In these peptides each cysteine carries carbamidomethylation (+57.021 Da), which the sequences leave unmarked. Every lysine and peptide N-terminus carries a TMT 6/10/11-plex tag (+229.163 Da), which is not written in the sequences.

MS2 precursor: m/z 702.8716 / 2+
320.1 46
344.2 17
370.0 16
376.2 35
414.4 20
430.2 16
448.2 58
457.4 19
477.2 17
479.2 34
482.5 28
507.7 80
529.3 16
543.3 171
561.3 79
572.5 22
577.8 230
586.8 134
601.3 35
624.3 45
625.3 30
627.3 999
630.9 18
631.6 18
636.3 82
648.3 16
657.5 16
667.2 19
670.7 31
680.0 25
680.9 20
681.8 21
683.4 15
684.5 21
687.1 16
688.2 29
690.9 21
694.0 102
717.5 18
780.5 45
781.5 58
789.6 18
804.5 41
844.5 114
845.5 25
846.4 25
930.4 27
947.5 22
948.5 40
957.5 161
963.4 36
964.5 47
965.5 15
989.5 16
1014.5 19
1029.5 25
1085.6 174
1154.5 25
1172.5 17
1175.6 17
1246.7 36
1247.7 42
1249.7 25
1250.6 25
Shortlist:
* LNCQVIGASVD (firm, 99%)
Chemical formula: C56[13C]4H102N15[15N]O20S; Calculated monoisotopic mass: 1403.7282 Da; Backbone bonds with an ion: 5 of 10; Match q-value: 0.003; Protein: Peroxiredoxin-1 (PRDX1, Q06830); Residues: 69-79; Taxon: Homo sapiens; Neutral mass: 1403.729 Da; Specificity: one end was not made by the enzyme; Residues the ladder does not order: L1-N2, C3-V5, S9-D11
Fragment assignments: 320.1 y3 | 448.2 y5 | 543.3 y6-H2O | 561.3 y6 | 694.0 parent-H2O^2+ | 844.5 b5 | 845.5 b5 isotope | 930.4 y9-H2O | 948.5 y9 | 957.5 b6 | 1014.5 b7 | 1085.6 b8 | 1154.5 b9-H2O

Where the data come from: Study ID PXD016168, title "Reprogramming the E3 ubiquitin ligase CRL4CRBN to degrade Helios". Organism(s): Homo sapiens. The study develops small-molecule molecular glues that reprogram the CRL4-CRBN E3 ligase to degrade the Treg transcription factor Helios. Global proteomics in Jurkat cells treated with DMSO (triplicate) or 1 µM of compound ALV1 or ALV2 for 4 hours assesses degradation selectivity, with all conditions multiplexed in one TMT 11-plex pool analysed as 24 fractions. Conditions of this sample: run type: fraction series; strain: Jurkat; material: cells; health: T-cell acute lymphoblastic leukemia cell line; time: 4 hours; tmt channels: vehicle (DMSO) x3, ALV1 1 µM, ALV2 1 µM; fraction: 1. The protein sample was treated with trypsin for digestion. MS2 spectra: CID, acquired on Orbitrap Fusion Lumos. Expect fragment mass errors of up to 0.5 m/z.